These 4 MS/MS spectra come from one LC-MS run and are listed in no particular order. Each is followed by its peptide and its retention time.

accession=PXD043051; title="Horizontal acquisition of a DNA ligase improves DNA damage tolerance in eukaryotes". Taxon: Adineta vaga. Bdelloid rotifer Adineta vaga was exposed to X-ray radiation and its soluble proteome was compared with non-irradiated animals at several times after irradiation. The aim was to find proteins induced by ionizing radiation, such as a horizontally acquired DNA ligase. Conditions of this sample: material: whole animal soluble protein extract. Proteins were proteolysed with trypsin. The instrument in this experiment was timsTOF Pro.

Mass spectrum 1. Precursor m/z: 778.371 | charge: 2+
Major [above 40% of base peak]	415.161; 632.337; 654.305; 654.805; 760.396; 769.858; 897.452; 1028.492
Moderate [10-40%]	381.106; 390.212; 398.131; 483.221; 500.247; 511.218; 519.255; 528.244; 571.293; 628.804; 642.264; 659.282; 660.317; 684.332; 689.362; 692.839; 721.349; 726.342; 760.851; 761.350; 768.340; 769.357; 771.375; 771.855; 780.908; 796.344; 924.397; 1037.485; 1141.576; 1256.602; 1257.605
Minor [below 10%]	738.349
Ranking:
#1 NGQDIMHQIEQSR (0.99)
Ion assignments: y3 = 390.212; y4 = 519.255; y5 = 632.337; y6 = 760.396; y7 = 897.452; y8 = 1028.492; y9 = 1141.576; y9²⁺ = 571.293; y10 = 1256.602; y10²⁺ = 628.804; y11²⁺ = 692.839; y12²⁺ = 721.349; b4 = 415.161; b5 = 528.244; b6 = 659.282; b7 = 796.344; b8 = 924.397; b9 = 1037.485; y11-NH3²⁺ = 684.332; b4-NH3 = 398.131; b5-NH3 = 511.218; b6-NH3 = 642.264; a5 = 500.247; precursor-H2O²⁺ = 769.357; precursor-NH3²⁺ = 769.858; y10 M+1 = 1257.605
Retention time: 37.3 min

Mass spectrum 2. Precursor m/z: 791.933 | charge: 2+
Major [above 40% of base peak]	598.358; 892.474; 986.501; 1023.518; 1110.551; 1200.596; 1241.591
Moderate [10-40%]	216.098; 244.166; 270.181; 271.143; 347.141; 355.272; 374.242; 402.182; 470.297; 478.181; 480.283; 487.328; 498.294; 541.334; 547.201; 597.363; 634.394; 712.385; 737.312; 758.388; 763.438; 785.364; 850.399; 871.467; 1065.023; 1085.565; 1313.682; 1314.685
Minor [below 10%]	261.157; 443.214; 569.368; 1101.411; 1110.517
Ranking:
#1 VGLLDVDLC[Carbamidomethyl]GPSIPK (0.99)
Ion assignments: y2 = 244.166; y5 = 541.334; y6 = 598.358; y7 = 758.388; y8 = 871.467; y9 = 986.501; y10 = 1085.565; y11 = 1200.596; y12 = 1313.682; b3 = 270.181; b5 = 498.294; b6 = 597.363; b7 = 712.385; b5-H2O = 480.283; a5 = 470.297; a6 = 569.368; LDVD internal = 443.214; y12 M+1 = 1314.685
Retention time: 78.1 min

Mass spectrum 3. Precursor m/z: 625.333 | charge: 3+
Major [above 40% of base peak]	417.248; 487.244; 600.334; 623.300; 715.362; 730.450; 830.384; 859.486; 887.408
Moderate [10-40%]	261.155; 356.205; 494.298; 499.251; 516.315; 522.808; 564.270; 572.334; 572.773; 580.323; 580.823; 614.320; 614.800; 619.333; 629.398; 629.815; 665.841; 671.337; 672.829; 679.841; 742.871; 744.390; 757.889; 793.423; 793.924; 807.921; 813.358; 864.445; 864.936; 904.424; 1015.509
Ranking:
#1 RQAMIDDGKETIVGVNK (0.99)
Ion assignments: y2 = 261.155; y4 = 417.248; y5 = 516.315; y6 = 629.398; y7 = 730.450; y8 = 859.486; y9²⁺ = 494.298; y10²⁺ = 522.808; y11²⁺ = 580.323; b3 = 356.205; b4 = 487.244; b5 = 600.334; b6 = 715.362; b7 = 830.384; b8 = 887.408; b9 = 1015.509; b10²⁺ = 572.773; b11²⁺ = 623.300; b12²⁺ = 679.841; b14²⁺ = 757.889; b16²⁺ = 864.445; b7-NH3 = 813.358; b9-H2O²⁺ = 499.251; b10-NH3²⁺ = 564.270; b12-NH3²⁺ = 671.337; a5 = 572.334; precursor-H2O³⁺ = 619.333; y11²⁺ M+1 = 580.823
Retention time: 30.1 min

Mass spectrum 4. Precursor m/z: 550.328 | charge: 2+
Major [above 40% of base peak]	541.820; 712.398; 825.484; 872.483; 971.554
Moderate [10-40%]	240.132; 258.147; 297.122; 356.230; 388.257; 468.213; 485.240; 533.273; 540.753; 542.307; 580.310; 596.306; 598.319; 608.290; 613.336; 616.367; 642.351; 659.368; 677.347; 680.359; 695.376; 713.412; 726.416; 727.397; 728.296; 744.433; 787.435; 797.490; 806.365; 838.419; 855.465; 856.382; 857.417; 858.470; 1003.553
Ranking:
#1 KVQQEVLQK (0.99)
Ion assignments: y3 = 388.257; y5 = 616.367; y6 = 744.433; y7 = 872.483; y8 = 971.554; b3 = 356.230; b5 = 613.336; b6 = 712.398; b7 = 825.484; y2-NH3 = 258.147; y6-H2O = 726.416; y6-NH3 = 727.397; y7-NH3 = 855.465; b5-NH3 = 596.306; b6-NH3 = 695.376; a7 = 797.490; precursor-NH3²⁺ = 541.820; VQQE internal = 485.240
Retention time: 5.8 min